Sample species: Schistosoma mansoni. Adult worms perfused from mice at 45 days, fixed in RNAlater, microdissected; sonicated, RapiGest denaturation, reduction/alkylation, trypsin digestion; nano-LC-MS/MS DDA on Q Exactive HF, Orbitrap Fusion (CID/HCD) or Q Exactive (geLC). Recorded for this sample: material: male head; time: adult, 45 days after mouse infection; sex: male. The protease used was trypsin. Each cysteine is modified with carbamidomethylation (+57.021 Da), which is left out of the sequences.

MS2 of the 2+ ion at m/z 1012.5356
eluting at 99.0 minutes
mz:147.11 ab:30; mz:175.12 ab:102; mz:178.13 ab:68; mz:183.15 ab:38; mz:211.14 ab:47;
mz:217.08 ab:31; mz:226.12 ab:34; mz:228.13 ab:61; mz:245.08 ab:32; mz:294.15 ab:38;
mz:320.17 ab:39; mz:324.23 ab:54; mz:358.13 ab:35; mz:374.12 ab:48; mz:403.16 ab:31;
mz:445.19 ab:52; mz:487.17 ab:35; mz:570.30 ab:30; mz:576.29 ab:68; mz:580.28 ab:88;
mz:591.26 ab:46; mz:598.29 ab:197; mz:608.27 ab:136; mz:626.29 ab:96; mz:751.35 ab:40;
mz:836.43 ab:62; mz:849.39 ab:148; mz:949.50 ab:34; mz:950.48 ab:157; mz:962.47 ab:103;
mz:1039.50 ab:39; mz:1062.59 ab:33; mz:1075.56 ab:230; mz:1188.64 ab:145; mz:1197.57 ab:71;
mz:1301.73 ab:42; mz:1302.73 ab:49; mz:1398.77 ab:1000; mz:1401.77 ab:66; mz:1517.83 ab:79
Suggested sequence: LNSSSHPIIILGSECLQR
Reliability: 99%
Close rivals: none close
Modified residues: only the fixed ones; Precursor error: +2.3 ppm; Explained intensity: 74%; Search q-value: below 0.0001; Protein match: NADH-ubiquinone oxidoreductase 75 kDa subunit, mitochondrial (A0A3Q0KEP5); Location: 511-528; Precursor neutral mass: 2023.057 Da; Residues the ladder does not order: L1-N2, S3-H6, G12-E14, C15-Q17
Peak identities:
ion	m/z
y1	175.12
y4	576.29
y7	849.39
y8	962.47
y9	1075.56
y10	1188.64
y11	1301.73
y12	1398.77
b2	228.13
b6	626.29
b8	836.43
b9	949.50
b10	1062.59
y13-H2O	1517.83
b6-H2O	608.27
b13-NH3	1302.73
a6	598.29
PI-CO internal	183.15
PI internal	211.14
SE internal	217.08
PII internal	324.23